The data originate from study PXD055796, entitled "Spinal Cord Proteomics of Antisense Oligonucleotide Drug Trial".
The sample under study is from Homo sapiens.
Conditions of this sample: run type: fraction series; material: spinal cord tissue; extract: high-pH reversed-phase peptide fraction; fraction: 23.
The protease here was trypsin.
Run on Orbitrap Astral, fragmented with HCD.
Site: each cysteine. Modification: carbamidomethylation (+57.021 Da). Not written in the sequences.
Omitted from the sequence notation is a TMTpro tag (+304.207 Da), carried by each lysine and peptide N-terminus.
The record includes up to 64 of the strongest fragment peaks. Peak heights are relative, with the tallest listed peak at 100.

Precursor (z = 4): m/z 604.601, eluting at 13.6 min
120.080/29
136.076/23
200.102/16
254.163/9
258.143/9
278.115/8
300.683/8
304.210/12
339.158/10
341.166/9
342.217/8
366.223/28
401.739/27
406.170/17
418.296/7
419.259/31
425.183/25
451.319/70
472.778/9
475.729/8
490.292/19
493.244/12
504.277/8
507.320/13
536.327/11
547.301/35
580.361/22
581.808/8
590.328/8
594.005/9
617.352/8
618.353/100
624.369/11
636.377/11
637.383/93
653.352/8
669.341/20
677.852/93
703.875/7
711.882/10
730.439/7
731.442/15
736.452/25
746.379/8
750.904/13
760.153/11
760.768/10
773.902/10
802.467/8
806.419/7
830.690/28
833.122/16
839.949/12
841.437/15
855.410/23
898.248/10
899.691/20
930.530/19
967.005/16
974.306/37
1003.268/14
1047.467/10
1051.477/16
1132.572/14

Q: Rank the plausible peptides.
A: NAQLAQYNFILVVGEK
Probability correct: 0.99

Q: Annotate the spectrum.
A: 120.080 = immonium F; 136.076 = immonium Y; 406.170 = int QYN; 419.259 = b1; 425.183 = int YNF; 451.319 = y1; 490.292 = b2; 580.361 = y2; 618.353 = b3; 637.383 = y3; 731.442 = b4; 736.452 = y4; 802.467 = b5; 930.530 = b6

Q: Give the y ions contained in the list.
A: y1, y2, y3 and y4.

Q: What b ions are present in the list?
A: b1, b2, b3, b4, b5 and b6.

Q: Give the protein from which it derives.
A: Threonine--tRNA ligase 2, cytoplasmic (TARS3, A2RTX5), residues 743 to 758 (not unique: other genes encoding it, 1).

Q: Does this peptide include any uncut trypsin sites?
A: The peptide contains none.